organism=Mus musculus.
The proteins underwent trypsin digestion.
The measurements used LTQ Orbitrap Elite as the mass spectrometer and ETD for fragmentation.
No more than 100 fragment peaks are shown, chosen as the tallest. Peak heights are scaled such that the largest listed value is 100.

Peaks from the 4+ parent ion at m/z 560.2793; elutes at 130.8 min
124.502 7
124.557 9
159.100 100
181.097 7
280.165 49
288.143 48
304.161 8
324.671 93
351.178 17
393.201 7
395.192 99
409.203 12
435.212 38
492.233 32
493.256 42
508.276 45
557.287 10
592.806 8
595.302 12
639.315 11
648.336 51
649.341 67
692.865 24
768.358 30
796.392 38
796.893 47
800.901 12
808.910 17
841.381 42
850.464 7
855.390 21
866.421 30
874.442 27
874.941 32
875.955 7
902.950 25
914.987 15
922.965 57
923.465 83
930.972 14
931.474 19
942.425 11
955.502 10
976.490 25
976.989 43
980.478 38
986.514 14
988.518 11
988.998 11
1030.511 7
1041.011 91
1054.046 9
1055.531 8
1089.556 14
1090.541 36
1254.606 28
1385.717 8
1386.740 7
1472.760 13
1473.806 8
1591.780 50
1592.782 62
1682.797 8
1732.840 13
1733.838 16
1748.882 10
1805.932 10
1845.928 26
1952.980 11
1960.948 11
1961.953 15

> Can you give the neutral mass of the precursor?
In daltons, 2237.088, from (m/z − 1.00728) × 4.

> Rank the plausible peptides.
YVDLMESSIAQSIHRGFER
Match confidence: 99%
Other possibilities: none

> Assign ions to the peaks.
* 159.100 = z1+
* 395.192 = c3+
* 324.671 = z5++
* 1041.011 = c18++
* 923.465 = z16++ isotope
* 649.341 = z11++
* 1592.782 = c14+ isotope
* 922.965 = z16++
* 648.336 = z5+
* 1591.780 = c14+
* 280.165 = c2+
* 288.143 = z2+
* 796.893 = c14++ isotope
* 508.276 = c4+
* 976.989 = c17++ isotope
* 493.256 = z8++
* 796.392 = c14++
* 980.478 = z17++
* 435.212 = z3+
* 492.233 = z4+
* 874.941 = c15++ isotope
* 768.358 = c6+
* 866.421 = z15++
* 1254.606 = c11+
* 874.442 = c15++
* 1845.928 = z16+H+
* 976.490 = c17++
* 902.950 = c16++
* 692.865 = z12++
* 855.390 = c7+
* 1733.838 = z15+H+ isotope
* 1961.953 = z17+H+ isotope
* 986.514 = z8+H+
* 1472.760 = z13+H+
* 1732.840 = z15+H+
* 800.901 = z14++
* 639.315 = c5+
* 942.425 = c8+
* 1960.948 = z17+H+
* 557.287 = z9++
* 592.806 = z10++
* 304.161 = y2+
* 181.097 = c1+
* 393.201 = z6++